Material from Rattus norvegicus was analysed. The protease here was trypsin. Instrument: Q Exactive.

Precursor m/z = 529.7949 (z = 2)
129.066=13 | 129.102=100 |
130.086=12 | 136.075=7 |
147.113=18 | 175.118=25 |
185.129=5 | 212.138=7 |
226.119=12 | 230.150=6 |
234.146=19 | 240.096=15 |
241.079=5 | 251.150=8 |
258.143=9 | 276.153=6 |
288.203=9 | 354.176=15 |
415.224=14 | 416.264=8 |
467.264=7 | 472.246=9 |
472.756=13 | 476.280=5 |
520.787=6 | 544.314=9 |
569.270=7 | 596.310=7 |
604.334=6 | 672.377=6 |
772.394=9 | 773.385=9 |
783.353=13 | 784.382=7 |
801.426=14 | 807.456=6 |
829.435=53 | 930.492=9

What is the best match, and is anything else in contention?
{"KTPQQLESK": "99%"}

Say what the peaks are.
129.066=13 none | 129.102=100 y1-H2O |
130.086=12 y1-NH3 | 136.075=7 none |
147.113=18 y1 | 175.118=25 none |
185.129=5 none | 212.138=7 b2-H2O |
226.119=12 none | 230.150=6 b2 |
234.146=19 y2 | 240.096=15 none |
241.079=5 none | 251.150=8 none |
258.143=9 none | 276.153=6 none |
288.203=9 none | 354.176=15 internal PQQ |
415.224=14 y7++ | 416.264=8 none |
467.264=7 internal PQQL | 472.246=9 none |
472.756=13 none | 476.280=5 none |
520.787=6 precursor-H2O++ | 544.314=9 none |
569.270=7 none | 596.310=7 none |
604.334=6 y5 | 672.377=6 none |
772.394=9 none | 773.385=9 none |
783.353=13 none | 784.382=7 none |
801.426=14 none | 807.456=6 none |
829.435=53 y7 | 930.492=9 y8

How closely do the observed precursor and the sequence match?
Computed m/z 529.7957, giving -1.4 ppm error.

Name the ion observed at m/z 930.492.
m/z 930.492 is labelled y8, which refers to the last 8 residues (TPQQLESK), charge 1+.

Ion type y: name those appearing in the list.
y1, y2, y5, y7 and y8.

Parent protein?
Eukaryotic translation initiation factor 5B (Eif5b, B2GUV7), residues 452 to 460; number of other genes with the same peptide: 2.